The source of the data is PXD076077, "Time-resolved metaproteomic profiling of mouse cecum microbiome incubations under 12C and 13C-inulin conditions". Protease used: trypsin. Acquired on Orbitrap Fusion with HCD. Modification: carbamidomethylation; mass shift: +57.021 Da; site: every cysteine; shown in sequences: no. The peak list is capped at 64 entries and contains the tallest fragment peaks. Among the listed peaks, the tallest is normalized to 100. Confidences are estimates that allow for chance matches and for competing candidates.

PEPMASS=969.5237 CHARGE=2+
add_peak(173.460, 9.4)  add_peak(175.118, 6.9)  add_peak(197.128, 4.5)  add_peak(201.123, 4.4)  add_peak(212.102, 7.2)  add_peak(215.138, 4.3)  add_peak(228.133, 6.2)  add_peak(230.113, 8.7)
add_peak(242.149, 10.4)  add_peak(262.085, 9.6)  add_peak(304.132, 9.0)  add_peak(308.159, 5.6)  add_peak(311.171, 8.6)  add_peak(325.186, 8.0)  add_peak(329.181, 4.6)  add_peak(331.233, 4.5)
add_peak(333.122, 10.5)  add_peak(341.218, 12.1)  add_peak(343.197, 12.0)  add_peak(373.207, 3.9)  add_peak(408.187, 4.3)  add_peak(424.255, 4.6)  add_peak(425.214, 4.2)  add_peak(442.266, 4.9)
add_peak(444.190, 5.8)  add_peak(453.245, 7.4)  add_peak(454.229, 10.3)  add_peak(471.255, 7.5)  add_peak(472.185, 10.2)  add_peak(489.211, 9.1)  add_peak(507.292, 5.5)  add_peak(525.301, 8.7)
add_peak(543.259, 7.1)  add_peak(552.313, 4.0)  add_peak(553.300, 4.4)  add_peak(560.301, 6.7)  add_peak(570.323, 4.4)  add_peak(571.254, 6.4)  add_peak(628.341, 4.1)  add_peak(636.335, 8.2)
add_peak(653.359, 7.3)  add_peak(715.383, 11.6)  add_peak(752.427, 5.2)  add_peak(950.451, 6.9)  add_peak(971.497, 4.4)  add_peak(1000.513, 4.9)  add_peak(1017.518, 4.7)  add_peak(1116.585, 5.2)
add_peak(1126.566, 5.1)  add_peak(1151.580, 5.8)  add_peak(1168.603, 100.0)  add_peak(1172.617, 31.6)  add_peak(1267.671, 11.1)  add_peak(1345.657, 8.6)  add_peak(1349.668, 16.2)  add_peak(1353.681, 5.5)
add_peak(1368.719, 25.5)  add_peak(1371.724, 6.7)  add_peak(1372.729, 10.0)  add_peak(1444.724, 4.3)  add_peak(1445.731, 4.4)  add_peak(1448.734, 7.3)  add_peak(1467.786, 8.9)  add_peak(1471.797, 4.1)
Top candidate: QTLQVTVPAGIDNGQQIR
Reliability: 0.99
Modified residues: none
Formula: C82H140N26O28
Monoisotopic mass: 1937.0330 Da
Share of listed intensity explained: 55%
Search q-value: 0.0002
Order not shown by the fragments: Q1-T2, P8-A9, G10-D12, N13-I17
Peak assignments:
| m/z | ion |
|---|---|
| 175.118 | y(1) |
| 197.128 | int. VP |
| 201.123 | int. VT |
| 212.102 | b(2)-H2O |
| 215.138 | int. TL |
| 228.133 | int. QV |
| 230.113 | b(2) |
| 242.149 | int. LQ |
| 311.171 | int. QVT-H2O |
| 325.186 | b(3)-H2O |
| 329.181 | int. QVT |
| 341.218 | int. LQV |
| 343.197 | b(3) |
| 442.266 | int. TLQV |
| 453.245 | b(4)-H2O |
| 454.229 | b(4)-NH3 |
| 471.255 | b(4) |
| 552.313 | b(5)-H2O |
| 553.300 | b(5)-NH3 |
| 570.323 | b(5) |
| 653.359 | b(6)-H2O |
| 715.383 | y(6) |
| 752.427 | b(7)-H2O |
| 1000.513 | y(9) |
| 1151.580 | y(11)-NH3 |
| 1168.603 | y(11) |
| 1267.671 | y(12) |
| 1368.719 | y(13) |
| 1467.786 | y(14) |